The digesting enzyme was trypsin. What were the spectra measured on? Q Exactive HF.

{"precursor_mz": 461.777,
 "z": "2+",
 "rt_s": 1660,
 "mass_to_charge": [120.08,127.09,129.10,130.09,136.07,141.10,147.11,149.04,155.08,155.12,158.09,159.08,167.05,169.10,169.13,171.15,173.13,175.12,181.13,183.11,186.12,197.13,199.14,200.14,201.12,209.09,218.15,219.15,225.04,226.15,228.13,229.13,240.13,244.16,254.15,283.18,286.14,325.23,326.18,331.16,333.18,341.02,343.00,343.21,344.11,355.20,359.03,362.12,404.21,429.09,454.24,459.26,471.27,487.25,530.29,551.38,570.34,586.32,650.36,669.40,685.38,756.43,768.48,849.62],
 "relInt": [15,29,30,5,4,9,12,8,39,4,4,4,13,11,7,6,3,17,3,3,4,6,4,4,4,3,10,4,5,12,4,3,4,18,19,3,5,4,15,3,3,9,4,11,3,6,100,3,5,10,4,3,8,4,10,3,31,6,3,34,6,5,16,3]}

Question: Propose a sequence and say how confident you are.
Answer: GPVVVQPAR (99%)

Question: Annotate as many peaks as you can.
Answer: 127.09 a(2), 155.08 b(2), 158.09 y(1)-NH3, 175.12 y(1), 226.15 a(3), 229.13 y(2)-NH3, 254.15 b(3), 326.18 y(3)-NH3, 343.21 y(3), 454.24 y(4)-NH3, 471.27 y(4), 570.34 y(5), 669.40 y(6), 768.48 y(7)
Probably mixed in: KASTAAPAVVDQPK, charge 3, m/z 461.59; its peaks: 147.11 y(1), 200.14 b(2), 244.16 y(2), 459.26 b(5), 487.25 y(4), 530.29 b(6), 586.32 y(5), 685.38 y(6), 756.43 y(7)